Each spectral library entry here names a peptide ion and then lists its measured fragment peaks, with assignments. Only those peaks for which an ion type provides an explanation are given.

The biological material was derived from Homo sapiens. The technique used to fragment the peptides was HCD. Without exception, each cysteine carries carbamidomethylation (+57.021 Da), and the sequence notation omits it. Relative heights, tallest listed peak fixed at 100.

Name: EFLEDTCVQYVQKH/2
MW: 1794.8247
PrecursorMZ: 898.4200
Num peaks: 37
110.071 27 Imm-H
120.081 14 Imm-F
133.043 10 Imm-C(cam)
136.076 8 Imm-Y
156.077 100 y1
215.139 8 int(LE-CO)
217.081 6 int(DT)
228.134 16 int(VQ)
243.133 20 int(LE)
249.123 60 a2
257.160 14 int(QK)
259.109 21 b2-H2O
277.118 80 b2
284.171 19 y2
358.160 15 int(LED)
372.191 23 b3-H2O
390.202 16 b3
391.199 15 int(VQY)
394.219 12 y3-H2O
395.203 10 y3-NH3
412.230 21 y3
511.298 19 y4
581.788 7 y9++
639.300 11 y10++
674.362 25 y5
703.822 18 y11++
717.306 14 b6-H2O
760.365 15 y12++
785.395 17 y6-NH3
802.426 16 y6
889.422 22 precursor-H2O++
901.496 21 y7
1061.515 18 y8
1162.572 22 y9
1277.592 30 y10
1406.628 22 y11
1519.713 8 y12
Confidence in the match: 99%